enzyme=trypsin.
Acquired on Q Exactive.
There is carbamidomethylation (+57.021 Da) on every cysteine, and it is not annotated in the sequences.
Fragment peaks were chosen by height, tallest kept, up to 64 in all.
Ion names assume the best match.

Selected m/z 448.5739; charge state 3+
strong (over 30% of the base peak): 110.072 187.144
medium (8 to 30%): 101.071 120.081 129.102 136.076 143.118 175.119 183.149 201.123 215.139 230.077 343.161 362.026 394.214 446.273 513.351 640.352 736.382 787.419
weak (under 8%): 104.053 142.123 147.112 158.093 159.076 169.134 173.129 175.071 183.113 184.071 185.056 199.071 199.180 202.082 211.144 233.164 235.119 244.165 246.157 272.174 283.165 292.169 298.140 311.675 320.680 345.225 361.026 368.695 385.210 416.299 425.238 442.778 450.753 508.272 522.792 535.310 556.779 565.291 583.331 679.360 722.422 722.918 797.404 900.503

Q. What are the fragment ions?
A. {"110.072": "immonium H", "120.081": "immonium F", "158.093": "y1-NH3", "173.129": "internal TV-CO", "175.119": "y1", "183.113": "internal TV-H2O", "187.144": "a2", "201.123": "internal TV", "202.082": "internal ND-CO", "215.139": "b2", "230.077": "internal ND", "246.157": "y2", "283.165": "y5-H2O 2+", "292.169": "y5 2+", "311.675": "y6-H2O 2+", "320.680": "y6 2+", "343.161": "internal LND", "345.225": "y3", "385.210": "y7-H2O 2+", "394.214": "y7 2+", "446.273": "y4", "450.753": "y8 2+", "508.272": "y9 2+", "556.779": "y10-NH3 2+", "565.291": "y10 2+", "583.331": "y5", "640.352": "y6", "787.419": "y7", "900.503": "y8"}

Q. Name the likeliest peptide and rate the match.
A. TLNDIFGHTVAR 99%

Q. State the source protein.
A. Lipid A deacylase LpxR family protein (MXAN_3807, Q1D5T4), residues 163 to 174.

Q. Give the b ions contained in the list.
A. b2.

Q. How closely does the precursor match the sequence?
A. The m/z should be 448.5737 in theory, so the error is +0.4 ppm.